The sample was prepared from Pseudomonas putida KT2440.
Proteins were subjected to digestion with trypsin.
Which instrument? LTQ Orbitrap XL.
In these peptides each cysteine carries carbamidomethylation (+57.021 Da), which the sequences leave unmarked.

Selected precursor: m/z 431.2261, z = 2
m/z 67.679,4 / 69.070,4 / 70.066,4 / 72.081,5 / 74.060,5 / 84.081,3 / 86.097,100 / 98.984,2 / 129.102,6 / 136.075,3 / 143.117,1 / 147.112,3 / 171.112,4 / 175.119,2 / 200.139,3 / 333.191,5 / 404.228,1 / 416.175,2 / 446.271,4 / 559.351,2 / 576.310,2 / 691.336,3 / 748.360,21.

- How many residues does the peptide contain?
  Residues: 8.

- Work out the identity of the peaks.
  y(1) +K = 147.112, y(2) +W = 333.191, y(3) +A = 404.228, y(5) +TA = 576.310, y(6) +D = 691.336, y(7) +G = 748.360, b(2) +IG = 171.112, y(1)-H2O = 129.102, a(2) = 143.117, imm. T = 74.060, imm. K-NH3 = 84.081, imm. L/I = 86.097

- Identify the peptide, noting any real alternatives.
  IGDTAAWK, confident, 99%

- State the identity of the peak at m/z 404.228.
  The identity of the m/z 404.228 peak is y(3): the last 3 residues (AWK), charge 1+.